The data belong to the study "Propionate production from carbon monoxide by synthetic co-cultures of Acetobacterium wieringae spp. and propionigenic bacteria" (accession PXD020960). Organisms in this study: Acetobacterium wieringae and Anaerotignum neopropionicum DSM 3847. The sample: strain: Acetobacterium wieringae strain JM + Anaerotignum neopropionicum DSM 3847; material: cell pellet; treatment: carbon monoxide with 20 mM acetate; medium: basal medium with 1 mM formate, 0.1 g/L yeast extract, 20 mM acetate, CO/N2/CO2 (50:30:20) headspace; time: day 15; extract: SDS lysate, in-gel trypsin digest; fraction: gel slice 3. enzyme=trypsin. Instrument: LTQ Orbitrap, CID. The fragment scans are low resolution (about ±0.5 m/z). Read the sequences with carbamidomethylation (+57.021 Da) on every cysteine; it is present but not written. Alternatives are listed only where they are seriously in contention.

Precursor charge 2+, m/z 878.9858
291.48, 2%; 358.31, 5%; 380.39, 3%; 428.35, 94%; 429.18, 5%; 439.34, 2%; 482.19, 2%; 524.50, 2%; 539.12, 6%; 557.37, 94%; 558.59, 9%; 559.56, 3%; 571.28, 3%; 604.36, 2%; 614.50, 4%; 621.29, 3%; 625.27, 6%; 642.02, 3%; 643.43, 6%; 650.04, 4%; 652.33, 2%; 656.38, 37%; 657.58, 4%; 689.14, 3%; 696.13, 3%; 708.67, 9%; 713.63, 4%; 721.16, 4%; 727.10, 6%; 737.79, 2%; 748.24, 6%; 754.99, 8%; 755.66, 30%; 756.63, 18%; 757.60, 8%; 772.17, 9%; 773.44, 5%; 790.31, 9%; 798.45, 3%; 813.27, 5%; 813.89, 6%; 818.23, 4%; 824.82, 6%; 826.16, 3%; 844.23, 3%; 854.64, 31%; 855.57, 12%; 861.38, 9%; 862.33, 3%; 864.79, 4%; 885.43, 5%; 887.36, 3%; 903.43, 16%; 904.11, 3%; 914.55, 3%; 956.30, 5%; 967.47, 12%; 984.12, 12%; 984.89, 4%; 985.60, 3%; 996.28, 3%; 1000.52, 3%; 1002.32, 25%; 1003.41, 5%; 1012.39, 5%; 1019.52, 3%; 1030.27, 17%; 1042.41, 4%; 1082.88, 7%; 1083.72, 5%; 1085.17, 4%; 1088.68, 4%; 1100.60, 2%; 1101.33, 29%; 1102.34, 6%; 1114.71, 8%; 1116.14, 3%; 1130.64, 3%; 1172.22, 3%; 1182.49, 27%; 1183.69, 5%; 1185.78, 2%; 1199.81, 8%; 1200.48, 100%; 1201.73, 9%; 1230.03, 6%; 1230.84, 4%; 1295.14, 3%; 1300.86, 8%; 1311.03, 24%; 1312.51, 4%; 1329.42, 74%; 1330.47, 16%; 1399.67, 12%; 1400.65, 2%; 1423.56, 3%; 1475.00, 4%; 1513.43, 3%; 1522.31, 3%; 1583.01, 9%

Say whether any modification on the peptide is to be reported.
No reportable modification.

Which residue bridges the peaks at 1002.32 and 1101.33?
Delta = 99.01; match: valine (V) (residue mass 99.07).

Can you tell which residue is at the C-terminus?
R (arginine).

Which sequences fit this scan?
GTAGAVDAFIVVVEPGVR
Confidence in the match: almost certain, 99%

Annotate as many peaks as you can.
* 358.31 = b(5)
* 428.35 = y(4)
* 557.37 = y(5)
* 625.27 = b(8)-H2O
* 643.43 = b(8)
* 656.38 = y(6)
* 657.58 = y(6) iso1
* 755.66 = y(15)-H2O++ or y(7)
* 772.17 = b(9)-H2O
* 790.31 = b(9)
* 854.64 = y(8)
* 855.57 = y(8) iso1
* 885.43 = b(10)-H2O
* 903.43 = b(10)
* 967.47 = y(9)
* 1002.32 = b(11)
* 1003.41 = b(11) iso1
* 1101.33 = b(12)
* 1102.34 = b(12) iso1
* 1114.71 = y(10)
* 1182.49 = b(13)-H2O
* 1183.69 = b(13)-H2O iso1
* 1185.78 = y(11)
* 1200.48 = b(13)
* 1300.86 = y(12)
* 1329.42 = b(14)
* 1330.47 = b(14) iso1
* 1399.67 = y(13)
* 1400.65 = y(13) iso1
* 1583.01 = b(17)

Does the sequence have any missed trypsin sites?
The peptide contains none.

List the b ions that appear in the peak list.
b5, b8, b9, b10, b11, b12, b13, b14 and b17.

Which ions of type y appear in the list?
y4, y5, y6, y8, y9, y10, y11, y12 and y13.